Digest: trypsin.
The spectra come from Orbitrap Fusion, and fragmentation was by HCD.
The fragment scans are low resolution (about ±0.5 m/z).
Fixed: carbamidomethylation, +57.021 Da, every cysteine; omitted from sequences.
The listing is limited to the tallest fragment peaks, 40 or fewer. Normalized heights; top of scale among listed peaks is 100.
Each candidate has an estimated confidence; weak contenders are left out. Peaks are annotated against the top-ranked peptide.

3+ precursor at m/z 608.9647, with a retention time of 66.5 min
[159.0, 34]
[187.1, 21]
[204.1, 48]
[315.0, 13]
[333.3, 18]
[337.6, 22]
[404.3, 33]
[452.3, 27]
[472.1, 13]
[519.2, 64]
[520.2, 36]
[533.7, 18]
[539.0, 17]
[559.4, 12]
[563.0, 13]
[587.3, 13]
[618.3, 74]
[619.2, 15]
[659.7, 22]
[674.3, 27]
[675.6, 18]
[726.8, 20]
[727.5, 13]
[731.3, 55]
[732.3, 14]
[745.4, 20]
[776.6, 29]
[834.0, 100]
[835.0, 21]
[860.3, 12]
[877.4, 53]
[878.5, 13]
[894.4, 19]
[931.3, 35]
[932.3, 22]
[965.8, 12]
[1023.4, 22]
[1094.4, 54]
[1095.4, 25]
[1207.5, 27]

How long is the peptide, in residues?
16 residues.

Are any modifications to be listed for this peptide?
None to report.

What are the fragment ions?
204.1 (y2) | 333.3 (y3) | 404.3 (y4) | 519.2 (y5) | 618.3 (y6) | 731.3 (y7) | 894.4 (y8) | 726.8 (y12(2+)) | 776.6 (y13(2+)) | 834.0 (y14(2+)) | 877.4 (y15(2+)) | 745.4 (b7) | 931.3 (b8) | 1094.4 (b9) | 1207.5 (b10) | 315.0 (y3-H2O) | 187.1 (y2-NH3 or b4(2+)) | 619.2 (y6+i) | 732.3 (y7+i) | 932.3 (b8+i) | 1095.4 (b9+i)

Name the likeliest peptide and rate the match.
ASDVTRDWYLVDAEGK [99%]

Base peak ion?
The signal at m/z 834.0 is annotated y14(2+): the last 14 residues (DVTRDWYLVDAEGK), charge 2+.

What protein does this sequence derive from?
Large ribosomal subunit protein uL13 (rplM, D6GR79), residues 8 to 23.